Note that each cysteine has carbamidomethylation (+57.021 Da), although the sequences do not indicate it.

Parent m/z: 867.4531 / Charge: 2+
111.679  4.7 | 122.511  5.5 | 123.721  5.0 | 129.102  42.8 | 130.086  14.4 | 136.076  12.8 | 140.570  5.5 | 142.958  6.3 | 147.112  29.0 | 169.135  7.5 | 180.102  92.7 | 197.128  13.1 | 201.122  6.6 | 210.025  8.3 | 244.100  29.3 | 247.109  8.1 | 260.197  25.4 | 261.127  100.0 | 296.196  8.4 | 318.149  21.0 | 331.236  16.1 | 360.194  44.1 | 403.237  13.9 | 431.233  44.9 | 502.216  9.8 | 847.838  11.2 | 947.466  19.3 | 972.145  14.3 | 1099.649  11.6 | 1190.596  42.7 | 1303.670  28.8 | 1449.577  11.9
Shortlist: {"IM(ox)VAIDKSEAAQ(deam)EALK": "fairly high, 90%"}
Modifications: oxidation on M2 and deamidation on Q12
Molecular formula: C74H128N18O27S
Explained intensity: 66%
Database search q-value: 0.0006
Precursor neutral mass: 1732.892 Da
Ions assigned: 129.102: y1-18, 130.086: y1-17, 147.112: y1, 197.128: b2-64, 247.109: internal M(ox)V, 260.197: y2, 261.127: b2, 296.196: b3-64, 318.149: internal M(ox)VA, 331.236: y3, 360.194: b3, 403.237: a4, 431.233: b4, 947.466: y9, 1190.596: y11, 1303.670: y12

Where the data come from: The sample was sourced from Synechococcus elongatus PCC 7942 = FACHB-805. The sample: strain: PCC 7942; material: cells; genotype: sucrose export strain (CscB-SPS); extract: streptavidin-enriched biotinylated proteins; comparison: ManS-APEX2 bait versus parent strain without fusion. Proteolytic enzyme: trypsin. Data were collected on Q Exactive. These are deconvoluted peaks, so an ion of higher charge, the precursor included, can appear at its 1+ m/z.